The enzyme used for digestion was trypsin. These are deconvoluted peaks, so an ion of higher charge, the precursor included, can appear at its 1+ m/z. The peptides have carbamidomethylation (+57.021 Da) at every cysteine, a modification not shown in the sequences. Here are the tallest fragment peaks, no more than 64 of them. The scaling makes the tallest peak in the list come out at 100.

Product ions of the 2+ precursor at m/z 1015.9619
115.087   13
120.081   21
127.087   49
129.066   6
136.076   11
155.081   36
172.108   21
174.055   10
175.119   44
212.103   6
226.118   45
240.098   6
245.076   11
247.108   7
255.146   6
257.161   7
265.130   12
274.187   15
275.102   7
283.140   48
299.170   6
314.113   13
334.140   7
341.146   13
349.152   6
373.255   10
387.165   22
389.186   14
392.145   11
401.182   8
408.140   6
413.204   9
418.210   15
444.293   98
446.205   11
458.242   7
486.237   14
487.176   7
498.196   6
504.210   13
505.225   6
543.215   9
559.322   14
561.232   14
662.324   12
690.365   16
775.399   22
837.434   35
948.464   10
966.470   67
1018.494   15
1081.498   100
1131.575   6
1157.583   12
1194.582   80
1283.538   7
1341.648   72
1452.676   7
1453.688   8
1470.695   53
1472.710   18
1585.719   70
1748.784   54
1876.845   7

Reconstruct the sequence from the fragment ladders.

The 2+ precursor ion, m/z 1015.9619, has neutral mass 2029.909 Da.

y series, C-terminal residue first, counted from water plus a proton (19.018):
y1 175.119: +156.101 = R
y2 274.187: +99.068 = V
y3 373.255: +99.068 = V
y4 444.293: +71.038 = A
y5 559.322: +115.029 = D
y6 690.365: +131.043 = M
y7 837.434: +147.069 = F
y8 966.470: +129.036 = E
y9 1081.498: +115.028 = D
y10 1194.582: +113.084 = L/I
y11 1341.648: +147.066 = F
y12 1470.695: +129.047 = E
y13 1585.719: +115.024 = D
y14 1748.784: +163.065 = Y
y15 1876.845: +128.061 = Q
Taking the last y ion from MH+ leaves 154.07 = a gap that may be G + P (this step gives no order)

b ions: N-terminus first, starting mass one proton (1.007):
b2 155.081: +154.074 = a gap that may be G + P (this step gives no order)
b3 283.140: +128.059 = Q
b4 446.205: +163.065 = Y
b5 561.232: +115.027 = D

Partial sequence: <gap 154.074>QYDEFLDEFMDAVVR. L stands for leucine or isoleucine, which have the same mass.

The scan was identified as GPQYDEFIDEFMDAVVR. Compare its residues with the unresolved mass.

Gap 154.074 -> GP (154.074)
Total: 2029.909 Da calculated, 2029.909 Da from the precursor.

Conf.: high, 99%
Annotated peaks:
| m/z | ion |
|---|---|
| 175.119 | y1 |
| 274.187 | y2 |
| 373.255 | y3 |
| 444.293 | y4 |
| 559.322 | y5 |
| 690.365 | y6 |
| 837.434 | y7 |
| 966.470 | y8 |
| 1081.498 | y9 |
| 1194.582 | y10 |
| 1341.648 | y11 |
| 1470.695 | y12 |
| 1585.719 | y13 |
| 1748.784 | y14 |
| 1876.845 | y15 |
| 155.081 | b2 |
| 283.140 | b3 |
| 446.205 | b4 |
| 561.232 | b5 |
| 257.161 | y2-NH3 |
| 948.464 | y8-H2O |
| 662.324 | y11-H2O^2 |
| 1452.676 | y12-H2O |
| 265.130 | b3-H2O |
| 543.215 | b5-H2O |
| 127.087 | a2 |
| 255.146 | a3 |
| 418.210 | a4 |
| 226.118 | int PQ |
| 245.076 | int DE |
| 392.145 | int DEF |
| 408.140 | int YDE |
| 504.210 | int PQYD |
| 505.225 | int DEFI |
| 120.081 | Imm-F |
| 136.076 | Imm-Y |
| 1453.688 | y12-H2O 13C |